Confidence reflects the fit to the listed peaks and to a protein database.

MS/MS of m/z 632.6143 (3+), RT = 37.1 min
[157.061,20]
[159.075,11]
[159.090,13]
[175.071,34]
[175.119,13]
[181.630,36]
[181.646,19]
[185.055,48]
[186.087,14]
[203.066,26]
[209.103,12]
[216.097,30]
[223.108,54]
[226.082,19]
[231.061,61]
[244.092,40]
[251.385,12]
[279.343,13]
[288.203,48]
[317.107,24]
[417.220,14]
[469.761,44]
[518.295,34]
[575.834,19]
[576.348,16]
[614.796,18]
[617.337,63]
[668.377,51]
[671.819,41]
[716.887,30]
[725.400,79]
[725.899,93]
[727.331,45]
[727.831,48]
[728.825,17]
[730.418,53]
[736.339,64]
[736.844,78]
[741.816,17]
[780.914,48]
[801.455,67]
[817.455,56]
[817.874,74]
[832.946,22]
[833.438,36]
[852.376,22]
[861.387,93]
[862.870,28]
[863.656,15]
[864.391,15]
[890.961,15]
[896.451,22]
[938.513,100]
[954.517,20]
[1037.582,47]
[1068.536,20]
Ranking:
- SSSYENC(cam)NHWLTELR, probability 99%
Error: -3.0 ppm
Bond coverage: 10 of 14
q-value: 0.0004
Protein match: GTP-binding protein YPT32/YPT11 (YPT32, P51996)
Residues: 98-112
Organism: Saccharomyces cerevisiae
Fragment matches: 157.061 b2-H2O, 159.090 imm. W, 175.071 b2, 175.119 y1, 244.092 b3-H2O, 288.203 y2, 518.295 y4, 614.796 y9^2, 671.819 y10^2, 727.331 y11-H2O^2, 727.831 y11-NH3^2, 736.339 y11^2, 736.844 y11^2 iso1, 817.455 y6, 817.874 y12^2, 861.387 y13^2, 954.517 y7
Likely co-fragmented peptide: DDSQNANLVHAISLQNR, 3+, precursor 632.32. Ions: 231.061 b2, 417.220 y3, 617.337 y5, 730.418 y6, 801.455 y7, 938.513 y8, 1037.582 y9

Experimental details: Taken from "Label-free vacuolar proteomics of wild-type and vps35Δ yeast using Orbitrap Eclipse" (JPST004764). In terms of species, the sample is from Saccharomyces cerevisiae. Digested with trypsin. Instrument: Orbitrap Eclipse; fragmentation: HCD.